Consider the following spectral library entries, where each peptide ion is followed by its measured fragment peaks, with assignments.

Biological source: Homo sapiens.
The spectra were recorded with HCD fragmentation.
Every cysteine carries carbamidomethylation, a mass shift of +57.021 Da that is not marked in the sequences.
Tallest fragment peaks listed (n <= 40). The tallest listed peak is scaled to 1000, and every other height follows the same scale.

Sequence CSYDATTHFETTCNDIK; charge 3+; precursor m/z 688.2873
110.071=695 [imm. H]  129.066=190  129.102=1000 [y1-H2O]
130.086=545 [y1-NH3]  133.043=722 [a1]  136.076=638 [imm. Y]
147.113=810 [y1]  157.060=264  166.061=251
187.108=398  220.075=517 [a2]  220.108=194
237.135=600  248.070=477 [b2]  260.196=438 [y2]
394.715=291  417.159=239  618.013=352
618.264=213  622.519=387  622.767=218
632.786=343 [y10++]  642.784=247  643.030=218
643.281=300  647.284=235  647.529=178
769.350=388 [y13++]  783.663=299  784.004=496
784.324=329  784.675=374  826.858=247 [y14++]
827.360=293 [y14++ iso1]  851.384=244 [y7]  908.399=590 [y15++]
952.409=258  980.435=191 [y8]  1113.585=219
1127.485=243
Confidence: very strong, 99%

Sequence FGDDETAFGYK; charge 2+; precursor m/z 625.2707
101.071=96  110.072=327  120.081=1000 [imm. F]
129.102=238 [y1-H2O]  130.086=51 [y1-NH3]  136.076=238 [imm. Y]
143.118=57  147.113=104 [y1]  157.134=47
167.055=43  171.113=27  171.149=105
173.128=63  175.119=88  177.102=117 [a2]
183.150=85  186.124=66  187.144=47
201.123=56  205.098=139 [b2]  211.143=44
212.103=54  225.043=26  239.094=102
249.159=99  310.176=45 [y2]  320.125=46 [b3]
367.199=118 [y3]  514.267=71 [y4]  546.273=45
585.306=60 [y5]  686.349=117 [y6]  736.304=24
815.390=64 [y7]  851.322=57  869.418=58
930.414=66 [y8]  1045.445=102 [y9]  1078.460=41
1102.468=177 [y10]
Confidence: very strong, 99%

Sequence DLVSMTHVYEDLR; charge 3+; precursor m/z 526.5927
110.071=76 [imm. H]  141.102=43  143.081=31
156.102=36  175.119=77 [y1]  183.113=74
187.108=30 [int. VS]  191.085=36 [int. SM-CO]  201.123=1000 [a2]
209.140=32 [int. HV-CO]  219.080=30 [int. SM]  229.118=310 [b2]
237.134=48 [int. HV]  239.113=58 [int. TH]  271.176=30 [y2-NH3]
288.203=767 [y2]  338.182=38 [int. THV]  403.229=37 [y3]
429.189=29  457.186=84 [int. SMTH]  466.234=138 [y7++]
516.758=92 [y8++]  528.259=74  532.272=40 [y4]
538.244=37  556.255=125  582.279=44 [y9++]
616.787=30 [y10-H2O++]  625.795=246 [y10++]  644.267=51
655.324=62  666.326=35 [y11-H2O++]  675.329=196 [y11++]
695.335=326 [y5]  745.316=28  794.403=271 [y6]
931.461=159 [y7]  963.386=78  1032.509=98 [y8]
1062.453=72
Confidence: very strong, 99%

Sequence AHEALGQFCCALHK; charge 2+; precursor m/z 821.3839
129.103=118 [y1-H2O]  166.062=61  175.119=46
181.109=159 [a2]  192.077=159  209.104=1000 [b2]
266.161=113 [y2-H2O]  279.134=295  284.172=250 [y2]
298.140=131  316.151=115  320.136=110 [b3-H2O]
338.146=711 [b3]  366.142=58  409.183=498 [b4]
415.219=124  494.274=59 [a5]  522.268=312 [b5]
579.287=54 [b6]  707.346=48 [b7]  717.342=47 [y12++]
768.406=56  785.865=169 [y13++]  788.353=63 [y6]
803.872=101  854.417=46 [b8]  863.442=54
935.419=151 [y7]  1046.458=48 [y8-NH3]  1063.474=105 [y8]
1120.504=573 [y9]  1154.622=49  1233.595=259 [y10]
1234.583=173  1245.535=45  1304.622=364 [y11]
1358.604=109 [b12]  1359.602=127 [b12 iso1]  1416.670=104
1433.670=391 [y12]
Confidence: very strong, 99%

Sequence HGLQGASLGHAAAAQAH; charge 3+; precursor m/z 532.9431
110.073=1000 [imm. H]  156.079=677 [y1]  167.095=98 [a2]
195.091=288 [b2]  209.106=73 [y2-H2O]  227.117=207 [y2]
290.165=96 [b3-H2O]  308.176=85 [b3]  355.177=40 [y3]
388.699=72 [y8++]  413.221=49  426.216=70 [y4]
436.237=60 [b4]  465.756=101  479.754=222 [b10++]
484.257=37  493.259=47 [b5]  497.254=108 [y5]
515.273=167 [b11++]  550.792=141 [b12++]  564.297=71 [b6]
568.293=229 [y6]  586.310=138 [b13++]  621.323=46
621.830=100 [b14++]  630.343=42  633.318=72 [b7-H2O]
639.330=278 [y7]  651.331=95 [b7]  685.859=104 [b15++]
721.382=50 [b16++]  730.382=77 [y16++]  746.404=41 [b8-H2O]
764.419=56 [b8]  776.388=62 [y8]  793.438=45 [a9]
803.429=56 [b9-H2O]  804.423=41  821.439=364 [b9]
833.414=86 [y9]
Confidence: very strong, 99%

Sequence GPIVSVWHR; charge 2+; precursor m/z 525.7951
110.071=37 [imm. H]  127.086=392 [a2]  155.081=657 [b2]
158.092=22 [y1-NH3]  175.119=256 [y1]  183.149=136 [int. PI-CO]
185.164=29  209.128=29  211.144=35 [int. PI]
240.170=230 [a3]  250.154=62 [b3-H2O]  252.145=40
254.149=20  268.165=369 [b3]  295.150=43 [y2-NH3]
306.144=30  312.177=93 [y2]  322.212=59
324.144=43 [int. WH]  327.202=24  339.238=136 [a4]
355.197=20  367.233=37 [b4]  391.233=48
392.215=23 [y6++]  419.229=33  481.230=38 [y3-NH3]
482.246=22  492.256=19  498.256=227 [y3]
510.245=22 [int. SVWH]  597.324=176 [y4]  624.330=19
666.346=27 [y5-H2O]  667.332=48 [y5-NH3]  684.356=1000 [y5]
765.415=35 [y6-H2O]  766.404=50 [y6-NH3]  783.424=710 [y6]
896.508=189 [y7]
Confidence: very strong, 99%